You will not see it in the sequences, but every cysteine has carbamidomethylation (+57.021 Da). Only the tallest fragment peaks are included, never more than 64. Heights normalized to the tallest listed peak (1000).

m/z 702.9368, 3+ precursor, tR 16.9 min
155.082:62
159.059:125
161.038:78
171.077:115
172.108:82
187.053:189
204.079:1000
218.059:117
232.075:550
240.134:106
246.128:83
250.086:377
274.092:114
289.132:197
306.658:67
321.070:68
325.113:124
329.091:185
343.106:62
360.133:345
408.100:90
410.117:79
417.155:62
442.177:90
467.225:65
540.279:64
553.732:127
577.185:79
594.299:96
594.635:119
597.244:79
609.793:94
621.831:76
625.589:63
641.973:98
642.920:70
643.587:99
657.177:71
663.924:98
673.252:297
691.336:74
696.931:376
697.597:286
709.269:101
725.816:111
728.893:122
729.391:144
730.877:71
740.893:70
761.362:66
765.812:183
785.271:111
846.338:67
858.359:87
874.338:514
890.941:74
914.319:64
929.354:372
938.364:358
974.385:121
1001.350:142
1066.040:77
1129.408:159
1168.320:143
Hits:
1. CAQGCICKGASEKCSCCA - secure, 99%
Modifications: only the fixed ones | Elemental formula: C77H131N27O30S6 | Backbone bonds with an ion: 12 of 17 | Observed mass: 2105.789 Da | Residues whose order the peaks leave open: C1-A2, C7-K8, G9-A10, C14-S15, C17-A18
Fragment ions:
- 204.08: a2
- 218.06: int(GC)
- 232.08: b2
- 250.09: y2
- 289.13: int(CK)
- 321.07: int(CC)
- 343.11: b3-NH3
- 360.13: b3
- 408.10: int(CSC)
- 410.12: y3
- 417.16: b4
- 553.73: b10^2
- 577.19: b5
- 597.24: b11^2
- 657.18: y5
- 696.93: precursor-H2O^3
- 709.27: y12^2
- 725.82: b13^2
- 765.81: y13^2
- 785.27: y6
- 874.34: y15^2
- 914.32: y7
- 929.35: b16^2
- 938.36: y16^2
- 1001.35: y8
- 1129.41: y10

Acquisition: Digested with trypsin. MS/MS fragmentation: HCD.